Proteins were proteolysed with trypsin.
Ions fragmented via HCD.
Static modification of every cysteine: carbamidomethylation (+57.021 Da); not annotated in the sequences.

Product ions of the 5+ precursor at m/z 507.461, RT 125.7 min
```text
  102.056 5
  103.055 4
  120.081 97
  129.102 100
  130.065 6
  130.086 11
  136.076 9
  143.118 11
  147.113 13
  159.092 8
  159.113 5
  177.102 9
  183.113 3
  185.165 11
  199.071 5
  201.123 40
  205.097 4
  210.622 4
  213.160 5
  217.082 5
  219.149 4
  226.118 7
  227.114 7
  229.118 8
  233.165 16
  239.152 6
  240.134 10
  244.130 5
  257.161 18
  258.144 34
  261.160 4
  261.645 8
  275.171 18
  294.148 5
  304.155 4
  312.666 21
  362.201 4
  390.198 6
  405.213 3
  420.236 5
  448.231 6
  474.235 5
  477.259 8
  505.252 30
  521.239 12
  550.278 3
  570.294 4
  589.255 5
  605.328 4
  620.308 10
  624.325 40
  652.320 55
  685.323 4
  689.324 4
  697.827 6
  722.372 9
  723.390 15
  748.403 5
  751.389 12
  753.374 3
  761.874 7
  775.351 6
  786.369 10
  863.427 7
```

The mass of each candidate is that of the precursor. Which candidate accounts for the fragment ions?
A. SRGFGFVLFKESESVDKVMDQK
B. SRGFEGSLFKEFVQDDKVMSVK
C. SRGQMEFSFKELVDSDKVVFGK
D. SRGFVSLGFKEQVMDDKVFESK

Option A. The b and y ions that match come to 13 for A, 2 for B, 2 for C and 2 for D.

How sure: very strong
Peak assignments:
y(1)-18 129.10
imm(F) 120.08
b(6) 652.32
a(6) 624.33
y(2)-17 258.14
b(5) 505.25
y(2)-18 257.16
y(2) 275.17
int(LF-28) 233.17
a(7) 723.39
y(1) 147.11
y(4) 521.24
b(7) 751.39
int(VL-28) 185.17
y(1)-17 130.09
y(5) 620.31
int(GF-28) 177.10
a(5) 477.26
y(13)^2 761.87
y(7) 863.43
b(2)-17 227.11
b(4) 448.23
y(12)^2 697.83
y(3) 390.20
imm(E) 102.06
a(4) 420.24
int(ES) 217.08
int(DK) 244.13
int(ES-18) 199.07
y(6) 748.40
int(DKVM) 474.24
int(VL) 213.16
int(LF) 261.16
int(GF) 205.10
int(FKE) 405.21